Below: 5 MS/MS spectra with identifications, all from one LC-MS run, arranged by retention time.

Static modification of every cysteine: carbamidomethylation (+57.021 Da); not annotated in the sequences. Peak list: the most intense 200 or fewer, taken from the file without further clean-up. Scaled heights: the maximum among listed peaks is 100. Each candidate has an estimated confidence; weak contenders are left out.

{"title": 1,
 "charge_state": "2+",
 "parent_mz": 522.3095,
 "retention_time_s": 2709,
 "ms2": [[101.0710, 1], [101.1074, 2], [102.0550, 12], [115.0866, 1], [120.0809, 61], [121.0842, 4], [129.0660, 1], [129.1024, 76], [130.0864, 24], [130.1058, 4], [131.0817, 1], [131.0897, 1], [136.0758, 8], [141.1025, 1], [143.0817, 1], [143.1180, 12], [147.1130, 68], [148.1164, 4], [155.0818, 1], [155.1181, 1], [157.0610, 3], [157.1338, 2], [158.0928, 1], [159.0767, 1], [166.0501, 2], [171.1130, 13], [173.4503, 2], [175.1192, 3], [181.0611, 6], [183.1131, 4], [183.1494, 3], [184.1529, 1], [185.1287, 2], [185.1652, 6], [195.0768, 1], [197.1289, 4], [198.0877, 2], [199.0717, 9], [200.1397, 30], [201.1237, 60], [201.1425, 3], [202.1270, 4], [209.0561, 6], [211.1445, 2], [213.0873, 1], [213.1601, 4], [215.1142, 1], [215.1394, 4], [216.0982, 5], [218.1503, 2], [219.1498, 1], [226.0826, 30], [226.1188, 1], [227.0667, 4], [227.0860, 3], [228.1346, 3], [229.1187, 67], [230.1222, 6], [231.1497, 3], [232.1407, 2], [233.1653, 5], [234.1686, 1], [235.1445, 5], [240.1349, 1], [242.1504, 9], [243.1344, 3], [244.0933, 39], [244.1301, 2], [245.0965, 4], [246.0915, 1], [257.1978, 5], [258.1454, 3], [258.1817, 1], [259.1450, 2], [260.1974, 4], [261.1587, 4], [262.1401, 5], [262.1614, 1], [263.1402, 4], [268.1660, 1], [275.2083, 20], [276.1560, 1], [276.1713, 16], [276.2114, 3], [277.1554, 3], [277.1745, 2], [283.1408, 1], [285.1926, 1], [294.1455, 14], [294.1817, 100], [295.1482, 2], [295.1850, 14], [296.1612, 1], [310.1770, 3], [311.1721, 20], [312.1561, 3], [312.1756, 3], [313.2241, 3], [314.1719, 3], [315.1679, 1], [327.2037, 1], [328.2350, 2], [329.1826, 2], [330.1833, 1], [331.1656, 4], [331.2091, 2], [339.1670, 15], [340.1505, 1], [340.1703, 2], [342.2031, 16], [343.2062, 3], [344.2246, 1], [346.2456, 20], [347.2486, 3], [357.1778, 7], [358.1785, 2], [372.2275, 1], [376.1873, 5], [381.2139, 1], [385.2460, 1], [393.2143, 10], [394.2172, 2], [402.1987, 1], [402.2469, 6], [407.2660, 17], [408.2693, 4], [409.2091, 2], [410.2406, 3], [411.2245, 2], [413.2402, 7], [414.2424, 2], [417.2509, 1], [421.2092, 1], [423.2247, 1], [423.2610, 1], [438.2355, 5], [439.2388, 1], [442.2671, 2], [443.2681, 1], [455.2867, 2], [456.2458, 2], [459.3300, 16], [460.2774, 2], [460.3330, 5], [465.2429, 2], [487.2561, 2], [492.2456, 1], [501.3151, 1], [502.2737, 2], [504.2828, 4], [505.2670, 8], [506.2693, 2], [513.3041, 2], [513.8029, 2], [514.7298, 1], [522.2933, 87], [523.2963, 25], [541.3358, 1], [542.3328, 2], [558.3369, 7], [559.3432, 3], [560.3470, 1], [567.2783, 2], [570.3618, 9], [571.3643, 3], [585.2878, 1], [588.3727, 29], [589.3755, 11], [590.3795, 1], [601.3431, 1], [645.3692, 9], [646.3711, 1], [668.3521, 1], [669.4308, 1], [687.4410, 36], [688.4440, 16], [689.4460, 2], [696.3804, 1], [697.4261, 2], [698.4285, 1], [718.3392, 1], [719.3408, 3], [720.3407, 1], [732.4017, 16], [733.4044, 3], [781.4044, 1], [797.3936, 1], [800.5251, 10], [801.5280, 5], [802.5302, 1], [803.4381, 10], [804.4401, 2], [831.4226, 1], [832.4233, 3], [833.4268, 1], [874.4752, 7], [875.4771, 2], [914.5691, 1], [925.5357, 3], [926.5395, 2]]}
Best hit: ENIVEIAKK
Probability: 99%
Assigned peaks: 147.1130 y1+ | 275.2083 y2+ | 346.2456 y3+ | 459.3300 y4+ | 588.3727 y5+ | 687.4410 y6+ | 344.2246 y6++ | 800.5251 y7+ | 914.5691 y8+ | 244.0933 b2+ | 357.1778 b3+ | 456.2458 b4+ | 585.2878 b5+ | 129.1024 y1-H2O+ | 130.0864 y1-NH3+ | 257.1978 y2-H2O+ | 258.1817 y2-NH3+ | 328.2350 y3-H2O+ | 570.3618 y5-H2O+ | 669.4308 y6-H2O+ | 226.0826 b2-H2O+ | 227.0667 b2-NH3+ | 339.1670 b3-H2O+ | 340.1505 b3-NH3+ | 438.2355 b4-H2O+ | 567.2783 b5-H2O+ | 102.0550 a1+ | 216.0982 a2+ | 329.1826 a3+ | 513.3041 prec-H2O++ | 296.1612 internal EIA-H2O | 313.2241 internal IAK | 314.1719 internal EIA | 327.2037 internal NIV | 342.2031 internal IVE | 413.2402 internal VEIA | 442.2671 internal EIAK | 455.2867 internal IVEI | 101.1074 imm. K | 130.1058 y1-H2O+ M+1 | 131.0897 y1-NH3+ M+1 | 148.1164 y1+ M+1 | 227.0860 b2-H2O+ M+1 | 245.0965 b2+ M+1 | 276.2114 y2+ M+1 | 340.1703 b3-H2O+ M+1 | 343.2062 internal IVE M+1 | 347.2486 y3+ M+1 | 358.1785 b3+ M+1 | 414.2424 internal VEIA M+1 | 439.2388 b4-H2O+ M+1 | 443.2681 internal EIAK M+1 | 460.3330 y4+ M+1 | 513.8029 prec-H2O++ M+1 | 571.3643 y5-H2O+ M+1 | 589.3755 y5+ M+1 | 590.3795 y5+ M+2 | 688.4440 y6+ M+1 | 689.4460 y6+ M+2 | 801.5280 y7+ M+1 | 802.5302 y7+ M+2
Further peaks fit a co-eluting peptide: GLAASSGVAVGR (2+, m/z 522.79): 171.1130 b2+ | 175.1192 y1+ | 232.1407 y2+ | 242.1504 b3+ | 331.2091 y3+ | 402.2469 y4+ | 501.3151 y5+ | 558.3369 y6+ | 645.3692 y7+ | 732.4017 y8+ | 803.4381 y9+ | 874.4752 y10+

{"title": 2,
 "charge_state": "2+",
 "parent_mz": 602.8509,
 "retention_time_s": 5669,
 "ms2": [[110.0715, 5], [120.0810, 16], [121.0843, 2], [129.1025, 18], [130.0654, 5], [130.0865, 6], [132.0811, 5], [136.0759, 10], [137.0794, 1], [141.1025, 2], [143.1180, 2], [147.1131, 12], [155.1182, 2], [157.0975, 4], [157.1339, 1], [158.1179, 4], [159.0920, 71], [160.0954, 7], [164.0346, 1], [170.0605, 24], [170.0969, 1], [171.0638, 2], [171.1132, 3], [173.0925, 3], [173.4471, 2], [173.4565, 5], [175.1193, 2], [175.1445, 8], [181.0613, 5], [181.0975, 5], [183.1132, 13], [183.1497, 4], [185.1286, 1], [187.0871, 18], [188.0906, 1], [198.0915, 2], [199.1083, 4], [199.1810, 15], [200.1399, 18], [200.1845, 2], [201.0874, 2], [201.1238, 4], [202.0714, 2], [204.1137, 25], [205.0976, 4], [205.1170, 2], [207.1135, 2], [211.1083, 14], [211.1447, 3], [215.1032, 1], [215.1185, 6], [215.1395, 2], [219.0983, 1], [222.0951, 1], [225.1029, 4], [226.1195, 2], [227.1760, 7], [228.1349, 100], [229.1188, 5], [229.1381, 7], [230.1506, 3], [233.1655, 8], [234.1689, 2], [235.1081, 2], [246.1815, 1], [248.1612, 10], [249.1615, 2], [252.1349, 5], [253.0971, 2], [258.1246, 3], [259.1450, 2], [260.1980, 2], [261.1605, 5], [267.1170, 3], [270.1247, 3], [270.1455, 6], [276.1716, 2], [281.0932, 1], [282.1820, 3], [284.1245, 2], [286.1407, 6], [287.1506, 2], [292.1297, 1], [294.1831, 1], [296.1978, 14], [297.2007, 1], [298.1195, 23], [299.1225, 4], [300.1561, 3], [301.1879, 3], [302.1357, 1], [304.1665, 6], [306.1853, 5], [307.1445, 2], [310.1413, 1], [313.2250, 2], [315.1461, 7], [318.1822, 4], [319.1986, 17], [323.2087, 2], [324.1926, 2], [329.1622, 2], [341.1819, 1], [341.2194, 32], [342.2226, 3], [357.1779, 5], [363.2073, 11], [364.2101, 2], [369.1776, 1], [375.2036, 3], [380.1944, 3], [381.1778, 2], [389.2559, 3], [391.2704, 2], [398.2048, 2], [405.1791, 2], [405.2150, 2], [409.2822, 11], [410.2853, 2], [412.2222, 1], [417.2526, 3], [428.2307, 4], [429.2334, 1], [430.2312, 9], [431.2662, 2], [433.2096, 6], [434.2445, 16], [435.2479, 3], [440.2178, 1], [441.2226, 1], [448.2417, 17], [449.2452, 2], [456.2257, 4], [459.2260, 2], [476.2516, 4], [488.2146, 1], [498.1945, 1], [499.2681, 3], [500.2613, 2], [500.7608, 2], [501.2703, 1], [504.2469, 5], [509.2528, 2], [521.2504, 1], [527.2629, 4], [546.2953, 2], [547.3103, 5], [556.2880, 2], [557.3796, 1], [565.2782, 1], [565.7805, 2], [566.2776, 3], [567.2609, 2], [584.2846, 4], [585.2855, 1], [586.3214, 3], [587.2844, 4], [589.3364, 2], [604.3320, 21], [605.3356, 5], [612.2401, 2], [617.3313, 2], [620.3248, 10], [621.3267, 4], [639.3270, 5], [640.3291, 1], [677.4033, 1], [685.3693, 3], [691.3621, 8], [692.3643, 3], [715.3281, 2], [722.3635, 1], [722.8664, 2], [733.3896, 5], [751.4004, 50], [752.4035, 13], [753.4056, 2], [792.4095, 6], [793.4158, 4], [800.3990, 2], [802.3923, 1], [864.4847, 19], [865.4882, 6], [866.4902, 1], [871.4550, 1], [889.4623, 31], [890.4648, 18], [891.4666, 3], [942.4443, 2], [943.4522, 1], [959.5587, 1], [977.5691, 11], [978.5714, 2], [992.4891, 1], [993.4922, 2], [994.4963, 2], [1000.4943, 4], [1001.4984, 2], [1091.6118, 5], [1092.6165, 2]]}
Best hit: INLIFGVEATK
Probability: 99%
Assigned peaks: 147.1131 y1+ | 248.1612 y2+ | 319.1986 y3+ | 448.2417 y4+ | 547.3103 y5+ | 751.4004 y7+ | 864.4847 y8+ | 977.5691 y9+ | 1091.6118 y10+ | 228.1349 b2+ | 341.2194 b3+ | 129.1025 y1-H2O+ | 130.0865 y1-NH3+ | 230.1506 y2-H2O+ | 301.1879 y3-H2O+ | 430.2312 y4-H2O+ | 586.3214 y6-H2O+ | 733.3896 y7-H2O+ | 959.5587 y9-H2O+ | 211.1083 b2-NH3+ | 323.2087 b3-H2O+ | 324.1926 b3-NH3+ | 200.1399 a2+ | 313.2250 a3+ | 284.1245 internal EAT-H2O | 286.1407 internal GVE | 300.1561 internal VEA | 302.1357 internal EAT | 304.1665 internal FGV | 318.1822 internal IFG | 357.1779 internal GVEA | 417.2526 internal IFGV | 431.2662 internal LIFG | 433.2096 internal FGVE | 120.0810 imm. F | 121.0843 imm. F M+1 | 229.1381 b2+ M+1 | 342.2226 b3+ M+1 | 449.2452 y4+ M+1 | 752.4035 y7+ M+1 | 753.4056 y7+ M+2 | 865.4882 y8+ M+1 | 866.4902 y8+ M+2 | 978.5714 y9+ M+1 | 1092.6165 y10+ M+1

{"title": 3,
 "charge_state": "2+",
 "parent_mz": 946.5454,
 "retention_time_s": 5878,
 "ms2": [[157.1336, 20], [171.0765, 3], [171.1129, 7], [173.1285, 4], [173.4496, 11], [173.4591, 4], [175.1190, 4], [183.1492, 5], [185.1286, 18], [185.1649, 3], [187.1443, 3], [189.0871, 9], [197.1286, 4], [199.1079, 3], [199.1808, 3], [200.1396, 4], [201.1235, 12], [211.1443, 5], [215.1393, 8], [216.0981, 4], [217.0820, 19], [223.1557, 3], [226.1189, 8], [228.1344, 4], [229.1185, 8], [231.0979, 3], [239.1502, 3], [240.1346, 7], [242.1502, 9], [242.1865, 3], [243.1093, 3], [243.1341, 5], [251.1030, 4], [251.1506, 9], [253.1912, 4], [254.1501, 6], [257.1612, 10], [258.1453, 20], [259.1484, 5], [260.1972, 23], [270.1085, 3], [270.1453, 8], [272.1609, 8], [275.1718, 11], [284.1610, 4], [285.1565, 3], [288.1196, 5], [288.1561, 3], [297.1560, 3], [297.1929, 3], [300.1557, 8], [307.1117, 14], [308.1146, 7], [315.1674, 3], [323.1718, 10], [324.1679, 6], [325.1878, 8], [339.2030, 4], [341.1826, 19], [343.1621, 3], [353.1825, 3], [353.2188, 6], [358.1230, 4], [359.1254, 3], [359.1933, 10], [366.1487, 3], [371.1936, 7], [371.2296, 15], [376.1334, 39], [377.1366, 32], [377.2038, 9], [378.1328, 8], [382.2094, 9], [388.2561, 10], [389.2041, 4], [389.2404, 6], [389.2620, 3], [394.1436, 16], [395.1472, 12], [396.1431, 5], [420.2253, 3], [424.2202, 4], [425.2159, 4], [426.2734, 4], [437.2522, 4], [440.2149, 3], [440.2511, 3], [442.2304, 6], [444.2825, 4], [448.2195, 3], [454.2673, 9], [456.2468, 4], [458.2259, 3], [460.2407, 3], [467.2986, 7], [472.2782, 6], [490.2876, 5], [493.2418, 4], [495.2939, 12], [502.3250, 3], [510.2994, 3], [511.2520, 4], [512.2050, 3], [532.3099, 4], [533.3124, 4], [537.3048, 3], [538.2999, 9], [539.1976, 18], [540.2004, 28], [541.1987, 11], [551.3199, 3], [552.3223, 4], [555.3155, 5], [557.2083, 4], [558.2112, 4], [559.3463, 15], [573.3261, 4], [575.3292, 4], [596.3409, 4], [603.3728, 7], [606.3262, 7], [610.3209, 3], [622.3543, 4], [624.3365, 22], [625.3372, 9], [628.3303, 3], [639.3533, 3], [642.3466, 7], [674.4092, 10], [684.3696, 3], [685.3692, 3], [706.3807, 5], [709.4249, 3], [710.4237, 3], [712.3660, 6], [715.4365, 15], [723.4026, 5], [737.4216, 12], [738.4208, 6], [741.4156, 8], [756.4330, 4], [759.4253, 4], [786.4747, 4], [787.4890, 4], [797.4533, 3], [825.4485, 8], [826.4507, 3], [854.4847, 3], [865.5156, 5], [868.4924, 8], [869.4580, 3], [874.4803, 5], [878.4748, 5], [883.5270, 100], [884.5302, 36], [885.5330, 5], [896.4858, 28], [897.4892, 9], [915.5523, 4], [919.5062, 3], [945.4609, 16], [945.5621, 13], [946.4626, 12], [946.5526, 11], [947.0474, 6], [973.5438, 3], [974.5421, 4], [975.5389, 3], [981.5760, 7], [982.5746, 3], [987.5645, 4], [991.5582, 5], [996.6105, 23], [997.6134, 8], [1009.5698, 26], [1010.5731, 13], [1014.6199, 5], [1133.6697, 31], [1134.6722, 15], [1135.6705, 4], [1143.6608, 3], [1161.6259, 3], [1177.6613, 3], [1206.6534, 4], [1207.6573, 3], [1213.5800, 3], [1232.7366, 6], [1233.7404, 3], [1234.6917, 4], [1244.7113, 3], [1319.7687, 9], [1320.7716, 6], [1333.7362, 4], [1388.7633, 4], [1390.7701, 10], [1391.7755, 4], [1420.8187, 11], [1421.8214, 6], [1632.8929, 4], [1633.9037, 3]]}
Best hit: AISSLTSVHLPAGVGIEIK
Probability: 99%
Assigned peaks: 260.1972 y2+ | 389.2404 y3+ | 502.3250 y4+ | 559.3463 y5+ | 715.4365 y7+ | 786.4747 y8+ | 883.5270 y9+ | 996.6105 y10+ | 1133.6697 y11+ | 1232.7366 y12+ | 1319.7687 y13+ | 1420.8187 y14+ | 854.4847 y17++ | 185.1286 b2+ | 272.1609 b3+ | 359.1933 b4+ | 472.2782 b5+ | 573.3261 b6+ | 759.4253 b8+ | 896.4858 b9+ | 1009.5698 b10+ | 1177.6613 b12+ | 1234.6917 b13+ | 1390.7701 b15+ | 1632.8929 b17+ | 242.1865 y2-H2O+ | 371.2296 y3-H2O+ | 865.5156 y9-H2O+ | 254.1501 b3-H2O+ | 341.1826 b4-H2O+ | 454.2673 b5-H2O+ | 555.3155 b6-H2O+ | 642.3466 b7-H2O+ | 741.4156 b8-H2O+ | 878.4748 b9-H2O+ | 991.5582 b10-H2O+ | 157.1336 a2+ | 444.2825 a5+ | 868.4924 a9+ | 981.5760 a10+ | 946.5526 prec++ | 171.0765 internal TS-H2O | 171.1129 internal GI | 173.1285 internal IS-CO | 183.1492 internal LP-CO | 187.1443 internal LT-CO | 189.0871 internal TS | 197.1286 internal LT-H2O | 201.1235 internal IS | 211.1443 internal LP | 215.1393 internal LT | 223.1557 internal HL-CO | 226.1189 internal PAG | 228.1344 internal AGV | 243.1341 internal IE | 251.1506 internal HL | 270.1453 internal ISS-H2O | 285.1565 internal AGVG | 288.1561 internal ISS | 300.1557 internal GIE | 324.1679 internal SVH | 325.1878 internal PAGV | 339.2030 internal LPAG | 382.2094 internal PAGVG | 389.2041 internal SSLT | 425.2159 internal TSVH | 437.2522 internal SVHL | 495.2939 internal PAGVGI | 884.5302 y9+ M+1 | 885.5330 y9+ M+2 | 897.4892 b9+ M+1 | 947.0474 prec++ M+1 | 982.5746 a10+ M+1 | 997.6134 y10+ M+1 | 1010.5731 b10+ M+1 | 1134.6722 y11+ M+1 | 1135.6705 y11+ M+2 | 1233.7404 y12+ M+1 | 1320.7716 y13+ M+1 | 1391.7755 b15+ M+1 | 1421.8214 y14+ M+1 | 1633.9037 b17+ M+1

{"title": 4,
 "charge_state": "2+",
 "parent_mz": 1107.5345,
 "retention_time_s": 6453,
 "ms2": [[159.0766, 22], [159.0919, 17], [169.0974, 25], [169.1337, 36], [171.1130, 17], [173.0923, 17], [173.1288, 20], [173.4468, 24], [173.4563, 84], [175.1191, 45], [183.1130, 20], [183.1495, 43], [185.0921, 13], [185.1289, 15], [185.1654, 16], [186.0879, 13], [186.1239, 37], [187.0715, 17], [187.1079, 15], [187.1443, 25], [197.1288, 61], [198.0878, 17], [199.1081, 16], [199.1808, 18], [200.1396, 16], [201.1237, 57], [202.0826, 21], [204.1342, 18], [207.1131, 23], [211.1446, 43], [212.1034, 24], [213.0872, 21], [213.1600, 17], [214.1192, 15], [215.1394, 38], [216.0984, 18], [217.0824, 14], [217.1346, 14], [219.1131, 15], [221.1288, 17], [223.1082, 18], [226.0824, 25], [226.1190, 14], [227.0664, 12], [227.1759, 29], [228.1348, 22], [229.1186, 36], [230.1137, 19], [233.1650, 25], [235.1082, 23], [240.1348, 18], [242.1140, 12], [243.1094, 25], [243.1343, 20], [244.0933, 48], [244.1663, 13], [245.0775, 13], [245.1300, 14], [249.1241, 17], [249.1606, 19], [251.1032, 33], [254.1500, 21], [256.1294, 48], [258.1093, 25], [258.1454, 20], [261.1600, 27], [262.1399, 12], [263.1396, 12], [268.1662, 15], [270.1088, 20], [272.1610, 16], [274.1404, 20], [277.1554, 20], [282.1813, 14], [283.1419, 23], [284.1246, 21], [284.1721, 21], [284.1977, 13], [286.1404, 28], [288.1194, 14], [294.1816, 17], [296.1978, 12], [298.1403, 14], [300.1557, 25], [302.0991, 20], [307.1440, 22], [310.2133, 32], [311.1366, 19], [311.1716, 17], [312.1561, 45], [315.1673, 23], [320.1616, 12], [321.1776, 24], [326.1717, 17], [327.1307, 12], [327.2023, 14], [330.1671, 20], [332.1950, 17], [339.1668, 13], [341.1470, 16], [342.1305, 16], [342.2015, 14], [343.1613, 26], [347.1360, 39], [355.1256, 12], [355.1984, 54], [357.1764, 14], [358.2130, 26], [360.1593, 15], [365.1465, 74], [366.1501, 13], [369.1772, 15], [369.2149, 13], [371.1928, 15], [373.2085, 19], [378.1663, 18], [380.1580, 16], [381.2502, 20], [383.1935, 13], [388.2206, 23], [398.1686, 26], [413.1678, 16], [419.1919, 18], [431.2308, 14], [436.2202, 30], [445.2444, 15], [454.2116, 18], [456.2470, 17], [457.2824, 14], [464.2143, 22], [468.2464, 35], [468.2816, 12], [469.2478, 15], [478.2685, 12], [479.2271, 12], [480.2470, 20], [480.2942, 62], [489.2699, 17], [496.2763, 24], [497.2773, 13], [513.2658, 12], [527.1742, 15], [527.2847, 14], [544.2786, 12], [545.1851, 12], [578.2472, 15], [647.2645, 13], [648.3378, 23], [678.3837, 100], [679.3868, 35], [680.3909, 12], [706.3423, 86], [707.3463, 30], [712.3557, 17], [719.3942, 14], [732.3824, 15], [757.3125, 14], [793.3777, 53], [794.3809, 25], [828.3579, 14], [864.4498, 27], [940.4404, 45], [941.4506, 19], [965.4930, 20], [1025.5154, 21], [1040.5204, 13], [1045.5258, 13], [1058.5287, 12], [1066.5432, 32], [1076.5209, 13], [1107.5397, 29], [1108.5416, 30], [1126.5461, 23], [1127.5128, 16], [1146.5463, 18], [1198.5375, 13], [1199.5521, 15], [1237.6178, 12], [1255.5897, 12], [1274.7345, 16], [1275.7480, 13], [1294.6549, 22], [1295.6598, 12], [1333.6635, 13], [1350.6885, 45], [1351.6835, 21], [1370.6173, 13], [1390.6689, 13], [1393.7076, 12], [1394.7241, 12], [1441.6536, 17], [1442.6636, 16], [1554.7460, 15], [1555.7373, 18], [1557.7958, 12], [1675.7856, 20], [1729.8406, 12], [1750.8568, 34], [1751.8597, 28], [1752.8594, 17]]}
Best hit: YSNVPVLADESVFSPEDAFK
Probability: 99%
Assigned peaks: 294.1816 y2+ | 480.2470 y4+ | 706.3423 y6+ | 793.3777 y7+ | 940.4404 y8+ | 1126.5461 y10+ | 1255.5897 y11+ | 1370.6173 y12+ | 1441.6536 y13+ | 1554.7460 y14+ | 1750.8568 y16+ | 251.1032 b2+ | 365.1465 b3+ | 464.2143 b4+ | 277.1554 y2-NH3+ | 347.1360 b3-H2O+ | 223.1082 a2+ | 436.2202 a4+ | 1107.5397 prec++ | 366.1501 b3+ M+1 | 707.3463 y6+ M+1 | 794.3809 y7+ M+1 | 941.4506 y8+ M+1 | 1442.6636 y13+ M+1 | 1555.7373 y14+ M+1 | 1751.8597 y16+ M+1 | 1752.8594 y16+ M+2

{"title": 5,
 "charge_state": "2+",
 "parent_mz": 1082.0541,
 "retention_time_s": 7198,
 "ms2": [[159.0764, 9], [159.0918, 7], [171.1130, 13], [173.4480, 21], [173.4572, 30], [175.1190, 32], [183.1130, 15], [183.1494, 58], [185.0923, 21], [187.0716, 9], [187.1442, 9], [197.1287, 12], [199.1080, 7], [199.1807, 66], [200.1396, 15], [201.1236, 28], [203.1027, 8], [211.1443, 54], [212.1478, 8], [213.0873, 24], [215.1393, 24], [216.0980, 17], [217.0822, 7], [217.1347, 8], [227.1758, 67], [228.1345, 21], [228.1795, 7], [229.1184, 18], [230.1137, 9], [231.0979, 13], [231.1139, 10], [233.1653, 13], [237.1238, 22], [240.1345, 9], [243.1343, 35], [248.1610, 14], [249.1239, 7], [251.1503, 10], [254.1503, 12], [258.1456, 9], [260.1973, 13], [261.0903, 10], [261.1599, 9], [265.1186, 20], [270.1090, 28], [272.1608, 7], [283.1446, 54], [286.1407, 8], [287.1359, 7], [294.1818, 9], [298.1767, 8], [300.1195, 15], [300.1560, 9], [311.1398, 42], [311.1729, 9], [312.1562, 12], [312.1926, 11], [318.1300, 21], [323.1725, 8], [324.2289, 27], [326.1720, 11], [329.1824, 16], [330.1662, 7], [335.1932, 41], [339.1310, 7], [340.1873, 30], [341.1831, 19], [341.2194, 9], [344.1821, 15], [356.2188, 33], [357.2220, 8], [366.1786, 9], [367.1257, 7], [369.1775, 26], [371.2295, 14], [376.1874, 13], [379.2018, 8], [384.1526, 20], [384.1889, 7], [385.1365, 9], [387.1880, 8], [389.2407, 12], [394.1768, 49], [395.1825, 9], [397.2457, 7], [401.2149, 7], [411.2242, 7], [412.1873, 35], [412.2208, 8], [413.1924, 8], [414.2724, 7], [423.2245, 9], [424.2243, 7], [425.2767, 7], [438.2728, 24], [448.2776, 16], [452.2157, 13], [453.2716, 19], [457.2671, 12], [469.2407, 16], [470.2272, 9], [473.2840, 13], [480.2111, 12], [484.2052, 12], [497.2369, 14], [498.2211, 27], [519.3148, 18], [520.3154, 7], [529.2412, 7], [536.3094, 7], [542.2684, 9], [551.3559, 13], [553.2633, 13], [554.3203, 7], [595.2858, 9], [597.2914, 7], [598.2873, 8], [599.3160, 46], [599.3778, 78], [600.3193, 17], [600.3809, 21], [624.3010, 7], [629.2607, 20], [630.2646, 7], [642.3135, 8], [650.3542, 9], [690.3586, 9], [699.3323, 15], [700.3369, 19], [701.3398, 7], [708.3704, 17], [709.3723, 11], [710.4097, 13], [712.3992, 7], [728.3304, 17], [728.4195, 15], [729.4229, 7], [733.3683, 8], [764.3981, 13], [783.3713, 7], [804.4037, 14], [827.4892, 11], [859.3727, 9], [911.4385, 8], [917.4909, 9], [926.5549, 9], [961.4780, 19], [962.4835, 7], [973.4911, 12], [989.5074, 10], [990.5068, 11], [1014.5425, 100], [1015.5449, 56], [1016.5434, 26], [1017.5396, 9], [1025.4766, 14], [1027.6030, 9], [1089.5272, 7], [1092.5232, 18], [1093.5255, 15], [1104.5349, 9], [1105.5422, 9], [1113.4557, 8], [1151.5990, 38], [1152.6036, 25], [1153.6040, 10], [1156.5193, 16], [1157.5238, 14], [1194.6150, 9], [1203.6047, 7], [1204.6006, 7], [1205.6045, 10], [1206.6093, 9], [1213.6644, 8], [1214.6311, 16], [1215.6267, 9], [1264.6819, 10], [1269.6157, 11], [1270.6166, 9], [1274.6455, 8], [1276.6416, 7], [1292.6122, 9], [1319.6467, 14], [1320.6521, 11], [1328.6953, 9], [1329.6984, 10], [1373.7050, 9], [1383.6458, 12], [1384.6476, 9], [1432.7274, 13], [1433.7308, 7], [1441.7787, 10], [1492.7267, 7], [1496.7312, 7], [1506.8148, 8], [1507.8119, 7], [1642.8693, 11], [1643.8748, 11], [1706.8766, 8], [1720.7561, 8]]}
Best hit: YFTYFLDDATVVEPIELK
Probability: 99%
Assigned peaks: 260.1973 y2+ | 389.2407 y3+ | 599.3778 y5+ | 728.4195 y6+ | 827.4892 y7+ | 926.5549 y8+ | 1027.6030 y9+ | 1213.6644 y11+ | 1328.6953 y12+ | 1441.7787 y13+ | 311.1398 b2+ | 412.1873 b3+ | 371.2295 y3-H2O+ | 710.4097 y6-H2O+ | 394.1768 b3-H2O+ | 283.1446 a2+ | 384.1889 a3+ | 395.1825 b3-H2O+ M+1 | 413.1924 b3+ M+1 | 600.3809 y5+ M+1 | 729.4229 y6+ M+1 | 1329.6984 y12+ M+1

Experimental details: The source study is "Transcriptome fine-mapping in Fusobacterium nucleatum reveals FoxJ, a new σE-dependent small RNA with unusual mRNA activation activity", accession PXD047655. This one is from Fusobacterium nucleatum subsp. nucleatum ATCC 23726. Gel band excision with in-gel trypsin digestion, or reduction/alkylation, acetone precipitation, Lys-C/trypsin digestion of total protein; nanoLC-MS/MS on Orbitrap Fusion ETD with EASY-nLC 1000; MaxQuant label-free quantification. Experimental condition: strain: ATCC 23726; material: cells; genome: NZ_CP028109.1. Protease used: trypsin. These are HCD spectra acquired on Orbitrap Fusion.